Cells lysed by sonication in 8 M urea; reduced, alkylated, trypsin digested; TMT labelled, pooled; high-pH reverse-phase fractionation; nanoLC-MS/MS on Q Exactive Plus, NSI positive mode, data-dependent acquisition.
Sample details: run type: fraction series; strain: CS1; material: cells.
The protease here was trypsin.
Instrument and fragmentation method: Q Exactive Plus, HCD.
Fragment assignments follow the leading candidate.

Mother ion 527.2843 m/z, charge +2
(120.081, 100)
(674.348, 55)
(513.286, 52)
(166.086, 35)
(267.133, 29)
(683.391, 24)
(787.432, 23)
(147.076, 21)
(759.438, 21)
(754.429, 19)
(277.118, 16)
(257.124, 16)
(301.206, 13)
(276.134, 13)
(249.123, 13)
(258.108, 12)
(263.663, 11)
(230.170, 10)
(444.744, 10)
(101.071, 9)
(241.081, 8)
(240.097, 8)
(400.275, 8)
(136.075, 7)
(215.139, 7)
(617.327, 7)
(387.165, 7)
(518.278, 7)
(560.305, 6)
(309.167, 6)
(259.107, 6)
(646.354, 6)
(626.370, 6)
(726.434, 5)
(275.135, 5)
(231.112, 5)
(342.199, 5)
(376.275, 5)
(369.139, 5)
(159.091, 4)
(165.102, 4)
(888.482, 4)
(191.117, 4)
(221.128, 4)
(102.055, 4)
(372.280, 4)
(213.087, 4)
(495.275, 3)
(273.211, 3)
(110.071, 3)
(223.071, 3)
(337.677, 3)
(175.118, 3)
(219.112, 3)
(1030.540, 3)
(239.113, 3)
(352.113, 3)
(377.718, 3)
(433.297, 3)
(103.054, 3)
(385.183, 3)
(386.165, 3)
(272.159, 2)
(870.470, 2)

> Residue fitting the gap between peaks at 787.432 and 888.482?
The match is threonine (T): gap 101.050, residue mass 101.048.

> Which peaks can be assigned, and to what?
- Imm-F, 120.081
- b5, 674.348
- y1, 166.086
- y2, 267.133
- b6, 787.432
- a6, 759.438
- y2-H2O, 249.123
- tag ion, 230.170
- b2, 400.275
- internal LT, 215.139
- b4, 617.327
- precursor-H2O++, 518.278
- b3, 560.305
- a5, 646.354
- b7, 888.482
- a2, 372.280
- internal GLT, 272.159
- b7-H2O, 870.470

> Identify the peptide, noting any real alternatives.
[TMT6plex]-GIC[Carbamidomethyl]GGLTF
Probability: 99%

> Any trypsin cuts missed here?
Zero missed sites.

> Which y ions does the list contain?
y1 and y2.

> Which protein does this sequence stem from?
DNA gyrase subunit B (gyrB, A0A6P1ZNB8), residues 689 to 696.

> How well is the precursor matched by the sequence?
We calculate m/z 527.2837, so the error is +1.2 ppm.